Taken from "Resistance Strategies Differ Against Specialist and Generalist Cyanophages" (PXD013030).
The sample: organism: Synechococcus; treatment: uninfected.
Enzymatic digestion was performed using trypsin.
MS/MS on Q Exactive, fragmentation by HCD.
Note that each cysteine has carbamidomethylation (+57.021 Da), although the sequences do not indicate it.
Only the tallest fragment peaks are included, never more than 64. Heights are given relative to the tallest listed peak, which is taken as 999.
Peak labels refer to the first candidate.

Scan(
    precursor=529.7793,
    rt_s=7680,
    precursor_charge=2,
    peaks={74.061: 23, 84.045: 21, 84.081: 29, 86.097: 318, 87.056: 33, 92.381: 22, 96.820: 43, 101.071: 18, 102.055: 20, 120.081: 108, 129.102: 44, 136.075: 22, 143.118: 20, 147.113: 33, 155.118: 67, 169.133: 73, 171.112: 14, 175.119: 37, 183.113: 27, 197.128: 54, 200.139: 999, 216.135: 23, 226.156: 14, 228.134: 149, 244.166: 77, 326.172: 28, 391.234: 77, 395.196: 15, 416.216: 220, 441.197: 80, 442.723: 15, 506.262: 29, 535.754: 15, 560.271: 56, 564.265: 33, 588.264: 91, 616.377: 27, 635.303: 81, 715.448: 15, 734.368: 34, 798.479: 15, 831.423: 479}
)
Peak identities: [(84.045, "Q-NH3 immonium"), (86.097, "L/I immonium"), (101.071, "a1"), (136.075, "Y immonium"), (175.119, "y1"), (200.139, "a2"), (228.134, "b2"), (416.216, "y6 2+"), (442.723, "b7 2+"), (831.423, "y6")]
Sequence: QVGHYWLR (very low)
Neutral mass: 1057.544 Da